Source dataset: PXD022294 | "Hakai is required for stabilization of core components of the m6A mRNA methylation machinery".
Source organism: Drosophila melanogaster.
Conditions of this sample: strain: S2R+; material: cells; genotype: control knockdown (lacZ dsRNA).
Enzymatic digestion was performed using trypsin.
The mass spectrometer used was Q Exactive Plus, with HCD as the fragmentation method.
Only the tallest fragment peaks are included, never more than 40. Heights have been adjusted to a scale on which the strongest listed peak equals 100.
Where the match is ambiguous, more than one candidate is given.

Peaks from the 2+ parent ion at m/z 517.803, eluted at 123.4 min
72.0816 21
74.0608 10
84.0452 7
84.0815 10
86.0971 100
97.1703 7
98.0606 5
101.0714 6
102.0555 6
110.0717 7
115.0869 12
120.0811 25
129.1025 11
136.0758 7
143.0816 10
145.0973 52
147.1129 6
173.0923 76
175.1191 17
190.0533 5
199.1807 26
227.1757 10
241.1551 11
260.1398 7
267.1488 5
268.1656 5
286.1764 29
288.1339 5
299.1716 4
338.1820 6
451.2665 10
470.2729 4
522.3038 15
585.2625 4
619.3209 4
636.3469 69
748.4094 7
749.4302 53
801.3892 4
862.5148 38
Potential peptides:
1) TALINAIYR, 99%
Elemental formula: C47H79N13O13
Bonds covered: 7 of 8
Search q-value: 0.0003
Measured neutral mass: 1033.591 Da
Stretches of unproven order: T1-A2
Peak identities: 74.06 is a1 | 86.10 is imm(L/I) | 136.08 is imm(Y) | 145.10 is a2 | 173.09 is b2 | 175.12 is y1 | 199.18 is int LI-CO | 227.18 is int LI | 268.17 is b3-H2O | 286.18 is b3 | 299.17 is int INA | 338.18 is y2 | 451.27 is y3 | 522.30 is y4 | 619.32 is y5-NH3 | 636.35 is y5 | 749.43 is y6 | 862.51 is y7